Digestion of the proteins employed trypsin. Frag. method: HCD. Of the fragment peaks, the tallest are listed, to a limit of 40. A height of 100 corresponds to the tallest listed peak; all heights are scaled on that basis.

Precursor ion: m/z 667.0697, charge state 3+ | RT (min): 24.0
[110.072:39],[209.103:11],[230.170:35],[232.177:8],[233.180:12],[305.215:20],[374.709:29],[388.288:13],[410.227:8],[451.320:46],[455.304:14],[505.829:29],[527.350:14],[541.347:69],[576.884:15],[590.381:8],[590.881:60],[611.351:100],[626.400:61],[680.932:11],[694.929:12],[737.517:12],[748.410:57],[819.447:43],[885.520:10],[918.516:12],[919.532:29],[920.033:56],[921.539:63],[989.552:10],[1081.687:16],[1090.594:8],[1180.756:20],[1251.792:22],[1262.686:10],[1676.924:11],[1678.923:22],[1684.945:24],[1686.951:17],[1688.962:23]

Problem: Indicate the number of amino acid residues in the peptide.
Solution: Residues: 10.

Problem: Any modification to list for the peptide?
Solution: Yes, this peptide carries a TMTpro tag on the N-terminus, a TMTpro tag on K1, carbamidomethylation on C9 and a TMTpro tag on K10.

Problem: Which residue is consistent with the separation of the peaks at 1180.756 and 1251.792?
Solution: Peak-to-peak difference 71.036; matches alanine (A), residue mass 71.037.

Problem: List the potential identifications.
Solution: [TMTpro]-K[TMTpro]TATAVAHC[Carbamidomethyl]K[TMTpro]
Est. probability: 99%

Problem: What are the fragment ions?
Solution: 110.072 = H immonium, 209.103 = int AH, 305.215 = tag ion, 374.709 = y3^2, 410.227 = y4^2, 451.320 = y1, 455.304 = b3^2, 505.829 = b4^2, 541.347 = b5^2, 590.881 = b6^2, 611.351 = y2, 626.400 = b7^2, 694.929 = b8^2, 737.517 = b1, 748.410 = y3, 819.447 = y4, 918.516 = y5, 989.552 = y6, 1081.687 = b5, 1090.594 = y7, 1180.756 = b6, 1251.792 = b7, 1262.686 = y9

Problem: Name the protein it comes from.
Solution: Small ribosomal subunit protein uS9 (RPS16, P62249, Homo sapiens), residues 17 to 26.

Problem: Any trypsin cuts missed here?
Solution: Yes; the enzyme missed 1, after K1.

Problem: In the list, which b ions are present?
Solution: b1, b3, b4, b5, b6, b7 and b8.